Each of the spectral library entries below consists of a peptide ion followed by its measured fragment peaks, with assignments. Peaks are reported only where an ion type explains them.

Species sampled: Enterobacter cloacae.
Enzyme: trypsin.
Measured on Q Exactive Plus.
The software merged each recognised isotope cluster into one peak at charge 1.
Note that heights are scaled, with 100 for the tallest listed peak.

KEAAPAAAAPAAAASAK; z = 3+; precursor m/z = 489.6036
129.103 11 [y1-H2O]
130.087 4 [y1-NH3]
141.103 7 [int. AP-CO]
147.113 7 [y1]
169.097 8 [int. AP]
218.150 6 [y2]
240.135 9 [b2-H2O]
305.182 4 [y3]
311.172 12 [b3-H2O]
376.220 5 [y4]
382.209 10 [b4-H2O]
400.219 6 [b4]
447.256 5 [y5]
518.295 15 [y6]
568.311 19 [b6]
589.331 16 [y7]
639.348 52 [b7]
686.384 100 [y8]
710.384 36 [b8]
757.419 7 [y9]
781.422 8 [b9]
Match confidence: high